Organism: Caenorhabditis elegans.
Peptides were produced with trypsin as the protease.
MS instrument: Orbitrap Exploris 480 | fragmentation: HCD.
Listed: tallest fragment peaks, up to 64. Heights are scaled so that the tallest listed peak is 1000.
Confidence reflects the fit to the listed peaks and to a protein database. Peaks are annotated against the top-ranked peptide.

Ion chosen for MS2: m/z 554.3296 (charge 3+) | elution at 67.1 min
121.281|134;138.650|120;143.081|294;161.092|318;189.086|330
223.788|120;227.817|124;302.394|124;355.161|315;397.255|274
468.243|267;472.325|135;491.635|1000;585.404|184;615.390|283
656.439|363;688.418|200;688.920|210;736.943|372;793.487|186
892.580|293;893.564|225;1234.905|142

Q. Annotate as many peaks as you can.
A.
* 472.325 = y4+
* 585.404 = y5+ +L
* 656.439 = y6+ +A
* 793.487 = y7+ +H
* 397.255 = y7++
* 892.580 = y8+ +V
* 688.418 = y12++
* 736.943 = y13++ +P
* 491.635 = y13+++
* 189.086 = b2+ +ST
* 615.390 = y11-NH3++
* 161.092 = a2+
* 355.161 = int(PEQ)
* 468.243 = int(PEQL)
* 688.920 = y12++ isotope

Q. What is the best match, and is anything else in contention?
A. STPEQLIVHALLALR (99%)